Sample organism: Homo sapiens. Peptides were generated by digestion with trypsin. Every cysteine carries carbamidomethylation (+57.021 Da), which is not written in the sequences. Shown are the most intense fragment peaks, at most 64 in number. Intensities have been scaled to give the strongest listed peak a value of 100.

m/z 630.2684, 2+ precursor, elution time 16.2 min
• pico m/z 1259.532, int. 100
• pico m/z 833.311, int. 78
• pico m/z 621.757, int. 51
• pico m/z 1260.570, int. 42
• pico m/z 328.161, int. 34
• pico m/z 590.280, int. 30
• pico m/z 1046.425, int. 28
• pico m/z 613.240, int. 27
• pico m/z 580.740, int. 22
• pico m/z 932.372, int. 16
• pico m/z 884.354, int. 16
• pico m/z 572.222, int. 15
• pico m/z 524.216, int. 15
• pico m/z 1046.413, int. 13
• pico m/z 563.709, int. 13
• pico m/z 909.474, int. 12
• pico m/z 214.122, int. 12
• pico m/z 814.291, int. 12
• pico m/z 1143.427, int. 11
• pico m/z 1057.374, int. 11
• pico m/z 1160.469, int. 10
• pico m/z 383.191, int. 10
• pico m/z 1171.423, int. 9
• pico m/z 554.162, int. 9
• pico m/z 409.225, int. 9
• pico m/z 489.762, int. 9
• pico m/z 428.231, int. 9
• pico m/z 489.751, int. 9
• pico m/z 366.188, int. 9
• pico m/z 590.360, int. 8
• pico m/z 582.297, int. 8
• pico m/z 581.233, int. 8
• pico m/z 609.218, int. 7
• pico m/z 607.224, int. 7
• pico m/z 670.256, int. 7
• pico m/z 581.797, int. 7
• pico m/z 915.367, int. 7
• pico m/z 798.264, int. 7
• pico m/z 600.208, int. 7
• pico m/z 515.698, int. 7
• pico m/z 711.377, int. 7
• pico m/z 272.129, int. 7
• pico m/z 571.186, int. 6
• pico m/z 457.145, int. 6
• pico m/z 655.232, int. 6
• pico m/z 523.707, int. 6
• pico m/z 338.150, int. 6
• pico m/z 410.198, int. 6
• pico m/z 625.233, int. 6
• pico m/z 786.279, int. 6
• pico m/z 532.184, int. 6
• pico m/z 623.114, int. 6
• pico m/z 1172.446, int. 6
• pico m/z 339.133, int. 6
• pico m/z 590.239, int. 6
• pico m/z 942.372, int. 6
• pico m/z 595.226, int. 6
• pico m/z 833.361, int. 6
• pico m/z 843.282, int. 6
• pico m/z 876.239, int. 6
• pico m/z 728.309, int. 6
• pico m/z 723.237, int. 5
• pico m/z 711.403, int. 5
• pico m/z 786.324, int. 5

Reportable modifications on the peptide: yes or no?
Yes: phosphorylation on Y5.

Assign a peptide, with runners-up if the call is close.
VNNVY(ph)DVDNK, probability 99%

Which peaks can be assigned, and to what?
1259.532 prec | 833.311 y6 | 621.757 prec-NH3 2+ | 328.161 b3 | 590.280 y5 | 1046.425 y8 | 580.740 y9 2+ | 932.372 y7 | 884.354 b7 | 572.222 y9-NH3 2+ | 214.122 b2 | 1143.427 y9-NH3 | 1160.469 y9 | 409.225 b4-H2O | 670.256 b5 | 915.367 y7-NH3 | 523.707 y8 2+ | 410.198 b4-NH3

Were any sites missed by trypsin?
None were missed.

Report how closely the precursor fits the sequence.
Theory gives m/z 630.2688; the error is then -0.7 ppm.